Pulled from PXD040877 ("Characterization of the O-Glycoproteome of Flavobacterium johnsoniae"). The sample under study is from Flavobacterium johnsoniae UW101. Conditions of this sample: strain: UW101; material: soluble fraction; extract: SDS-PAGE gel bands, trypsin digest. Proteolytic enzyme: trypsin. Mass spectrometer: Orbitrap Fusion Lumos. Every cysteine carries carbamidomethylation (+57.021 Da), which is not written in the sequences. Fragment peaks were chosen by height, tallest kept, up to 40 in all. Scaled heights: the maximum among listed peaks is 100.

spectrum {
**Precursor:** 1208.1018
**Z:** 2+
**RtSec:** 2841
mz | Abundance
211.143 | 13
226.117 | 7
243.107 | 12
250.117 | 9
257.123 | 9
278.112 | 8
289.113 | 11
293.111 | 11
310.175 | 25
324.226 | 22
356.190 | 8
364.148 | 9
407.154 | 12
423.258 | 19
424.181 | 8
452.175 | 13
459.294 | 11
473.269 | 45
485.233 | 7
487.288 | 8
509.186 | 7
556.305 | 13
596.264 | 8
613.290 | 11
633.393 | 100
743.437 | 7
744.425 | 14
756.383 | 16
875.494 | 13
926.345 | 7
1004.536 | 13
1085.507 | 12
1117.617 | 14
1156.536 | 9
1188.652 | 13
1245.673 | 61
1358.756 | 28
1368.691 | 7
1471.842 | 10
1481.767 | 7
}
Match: SSNYETDFLIGALENQPLLYK
Estimated probability: 0.99
Elemental formula: C110H167N25O36
Precursor error: -4.8 ppm
Matched intensity: 74%
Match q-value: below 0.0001
From protein: Uncharacterized protein (Fjoh_3586, A5FDW9)
Position in protein: 86-106
Species: Flavobacterium johnsoniae
Order taken from the database: S1-N3, E5-F8, N15-Q16, P17-L18, Y20-K21
What each peak is:
internal PL	211.14
internal QP	226.12
internal NQ	243.11
internal NY-CO	250.12
internal NY	278.11
b3	289.11
internal YE	293.11
y2	310.18
internal PLL	324.23
internal TDF	364.15
internal NYE	407.15
y3	423.26
a4	424.18
b4	452.18
internal LENQ	485.23
internal PLLY	487.29
internal YETD	509.19
y5	633.39
y6-NH3	744.43
y7	875.49
b8-H2O	926.35
y8	1004.54
y9	1117.62
y10	1188.65
y11	1245.67
y12	1358.76
y13	1471.84